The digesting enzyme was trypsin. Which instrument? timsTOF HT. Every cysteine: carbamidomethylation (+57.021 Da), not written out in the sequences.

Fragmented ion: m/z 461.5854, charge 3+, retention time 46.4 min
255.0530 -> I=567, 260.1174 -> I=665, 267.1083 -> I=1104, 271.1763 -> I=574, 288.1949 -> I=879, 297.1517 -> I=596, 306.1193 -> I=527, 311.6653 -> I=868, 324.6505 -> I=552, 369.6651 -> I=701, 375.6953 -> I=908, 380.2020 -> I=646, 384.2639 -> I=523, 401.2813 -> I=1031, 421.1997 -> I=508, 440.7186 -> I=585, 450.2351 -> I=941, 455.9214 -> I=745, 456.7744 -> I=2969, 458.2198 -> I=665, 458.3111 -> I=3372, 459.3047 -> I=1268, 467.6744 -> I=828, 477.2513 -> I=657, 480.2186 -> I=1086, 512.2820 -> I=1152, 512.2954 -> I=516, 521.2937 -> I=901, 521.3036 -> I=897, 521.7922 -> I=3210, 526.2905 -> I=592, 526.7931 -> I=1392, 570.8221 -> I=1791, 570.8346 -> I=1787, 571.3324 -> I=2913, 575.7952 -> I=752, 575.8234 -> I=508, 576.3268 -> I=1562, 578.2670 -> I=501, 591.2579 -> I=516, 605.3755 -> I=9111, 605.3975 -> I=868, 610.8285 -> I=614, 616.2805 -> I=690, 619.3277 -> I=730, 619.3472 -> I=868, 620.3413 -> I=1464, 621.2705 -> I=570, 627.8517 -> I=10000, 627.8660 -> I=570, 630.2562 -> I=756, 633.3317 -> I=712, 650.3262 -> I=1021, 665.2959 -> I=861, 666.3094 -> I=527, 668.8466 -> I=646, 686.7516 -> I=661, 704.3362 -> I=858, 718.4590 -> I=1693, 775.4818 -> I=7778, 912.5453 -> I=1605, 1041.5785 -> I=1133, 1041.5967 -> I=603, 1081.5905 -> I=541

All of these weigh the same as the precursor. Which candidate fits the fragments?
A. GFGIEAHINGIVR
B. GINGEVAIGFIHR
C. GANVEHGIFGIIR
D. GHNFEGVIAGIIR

GANVEHGIFGIIR, option C. Ion matches (b and y): 0 for A, 4 for B, 12 for C and 2 for D.

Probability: 0.99
Interpreted peaks:
y3 +IIR 401.2813
y4 +G 458.3111
y5 +F 605.3755
y6 +I 718.4590
y7 +G 775.4818
y8 +H 912.5453
y8^2 456.7744
y9 +E 1041.5785
y9^2 521.2937
y10^2 +V 570.8346
y11^2 +N 627.8517
b7 665.2959
y2-NH3 271.1763
y3-NH3 384.2639
y9-H2O^2 512.2954
y11-NH3^2 619.3472
b6-NH3 591.2579
p-NH3^3 455.9214
internal EH 267.1083
internal NVEH 480.2186